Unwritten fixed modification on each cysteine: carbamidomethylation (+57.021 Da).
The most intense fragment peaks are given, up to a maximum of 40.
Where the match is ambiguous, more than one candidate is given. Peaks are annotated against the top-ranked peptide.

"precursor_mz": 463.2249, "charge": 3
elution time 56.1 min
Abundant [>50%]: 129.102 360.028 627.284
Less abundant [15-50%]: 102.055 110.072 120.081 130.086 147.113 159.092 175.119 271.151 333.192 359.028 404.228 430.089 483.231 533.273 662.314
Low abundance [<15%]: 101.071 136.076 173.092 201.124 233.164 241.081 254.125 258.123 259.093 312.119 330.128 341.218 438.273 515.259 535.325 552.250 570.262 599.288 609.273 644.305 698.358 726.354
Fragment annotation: 147.113: y1 +K, 333.192: y2 +W, 404.228: y3 +A, 533.273: y4 +E, 662.314: y5 +E, 271.151: b2 +NR, 483.231: b4 +PD, 570.262: b5 +S, 627.284: b6 +G, 726.354: b7 +V, 129.102: y1-H2O, 130.086: y1-NH3, 515.259: y4-H2O, 644.305: y5-H2O, 254.125: b2-NH3, 552.250: b5-H2O, 609.273: b6-H2O, 599.288: a6, 698.358: a7, 241.081: int. EE-H2O, 258.123: int. AW, 259.093: int. EE, 312.119: int. EEA-H2O, 330.128: int. EEA, 102.055: E immonium, 159.092: W immonium
Suggested sequence: NRPDSGVEEAWK
Confidence in the match: 0.99
Not ruled out: nothing close
Theoretical neutral mass: 1386.6528 Da
Bond coverage: 9 of 11
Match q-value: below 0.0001
Source protein: Periplakin (PPL, O60437)
Neutral mass: 1386.653 Da
Order not shown by the fragments: N1-R2, P3-D4

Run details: Sample source (organism): Homo sapiens. Enzyme: trypsin. Acquisition was done on Q Exactive HF.